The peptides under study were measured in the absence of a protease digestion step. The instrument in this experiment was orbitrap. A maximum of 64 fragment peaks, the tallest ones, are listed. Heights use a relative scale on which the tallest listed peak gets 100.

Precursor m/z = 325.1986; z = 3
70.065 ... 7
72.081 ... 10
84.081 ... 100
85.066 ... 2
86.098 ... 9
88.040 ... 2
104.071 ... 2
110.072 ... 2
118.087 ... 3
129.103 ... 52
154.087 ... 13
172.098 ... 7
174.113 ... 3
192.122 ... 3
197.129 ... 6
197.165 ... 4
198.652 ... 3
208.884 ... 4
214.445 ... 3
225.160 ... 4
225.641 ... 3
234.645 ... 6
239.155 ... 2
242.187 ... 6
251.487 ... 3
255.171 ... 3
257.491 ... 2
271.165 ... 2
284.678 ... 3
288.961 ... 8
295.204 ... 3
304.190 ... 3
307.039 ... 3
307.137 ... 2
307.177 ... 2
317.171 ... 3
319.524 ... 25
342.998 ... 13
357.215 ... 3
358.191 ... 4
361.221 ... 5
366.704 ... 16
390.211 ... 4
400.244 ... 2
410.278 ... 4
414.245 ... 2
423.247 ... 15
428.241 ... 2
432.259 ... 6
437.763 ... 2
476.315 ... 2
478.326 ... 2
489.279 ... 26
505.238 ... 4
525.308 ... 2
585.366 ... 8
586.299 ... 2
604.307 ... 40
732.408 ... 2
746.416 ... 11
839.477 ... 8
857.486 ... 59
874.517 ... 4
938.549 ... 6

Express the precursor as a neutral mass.
The value is 972.574 Da, the product of (m/z − 1.00728) and 3.

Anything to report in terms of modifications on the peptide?
The answer is no.

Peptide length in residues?
It contains 9 residues.

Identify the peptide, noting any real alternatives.
1. KLKDGARSV 99%

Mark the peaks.
118.087 -> y1 +V; 361.221 -> y3 +RS; 432.259 -> y4 +A; 489.279 -> y5 +G; 604.307 -> y6 +D; 732.408 -> y7 +K; 366.704 -> y7++; 423.247 -> y8++ +L; 242.187 -> b2 +KL; 414.245 -> y4-H2O; 586.299 -> y6-H2O; 358.191 -> y7-NH3++; 225.160 -> b2-NH3; 234.645 -> b4-NH3++; 525.308 -> b5-NH3; 839.477 -> b8-NH3; 319.524 -> p-NH3+++; 357.215 -> int(LKD); 72.081 -> V immonium; 84.081 -> K-NH3 immonium; 86.098 -> L/I immonium; 88.040 -> D immonium

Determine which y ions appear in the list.
y1, y3, y4, y5, y6, y7 and y8.

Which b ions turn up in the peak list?
b2.

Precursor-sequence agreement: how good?
m/z calculated: 325.1978. Resulting error: +2.4 ppm.

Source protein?
Synaptojanin-1 (SYNJ1, O43426), residues 451 to 459.